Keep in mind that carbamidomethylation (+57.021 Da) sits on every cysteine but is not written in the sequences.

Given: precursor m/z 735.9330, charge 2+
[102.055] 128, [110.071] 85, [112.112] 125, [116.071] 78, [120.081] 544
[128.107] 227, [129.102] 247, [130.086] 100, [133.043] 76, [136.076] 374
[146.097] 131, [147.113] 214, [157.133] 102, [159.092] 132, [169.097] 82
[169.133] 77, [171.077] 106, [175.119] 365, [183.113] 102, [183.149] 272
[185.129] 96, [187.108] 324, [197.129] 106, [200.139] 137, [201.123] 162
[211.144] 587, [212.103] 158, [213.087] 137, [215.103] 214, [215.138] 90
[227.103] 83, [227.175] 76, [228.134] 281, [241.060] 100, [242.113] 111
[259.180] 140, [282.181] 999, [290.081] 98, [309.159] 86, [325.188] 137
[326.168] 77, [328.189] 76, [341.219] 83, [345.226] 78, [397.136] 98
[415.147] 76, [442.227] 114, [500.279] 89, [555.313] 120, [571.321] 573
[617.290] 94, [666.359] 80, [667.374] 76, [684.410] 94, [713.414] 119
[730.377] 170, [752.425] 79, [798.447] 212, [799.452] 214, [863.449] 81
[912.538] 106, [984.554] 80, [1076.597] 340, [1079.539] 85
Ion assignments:
- y1+ +K, 147.11
- y6+, 752.43
- y9+ +PNI, 1076.60
- b2+ +[Delta:H(2)C(2)]-LA, 211.14
- b3+ +A, 282.18
- y1-H2O+, 129.10
- y1-NH3+, 130.09
- a1+, 112.11
- a2+, 183.15
- int(LPN), 325.19
- int(PNIYE), 617.29
- int(PNIYEL), 730.38
- Imm-E, 102.06
- Imm-Y, 136.08
Call: [Delta:H(2)C(2)]-LAALPNIYELISK (35%)

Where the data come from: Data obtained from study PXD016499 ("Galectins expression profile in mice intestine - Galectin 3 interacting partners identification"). Taxonomy: Mus musculus. Conditions of this sample: strain: C57BL/6; material: jejunum enterocytes. Digested with trypsin. Peptides were fragmented with HCD.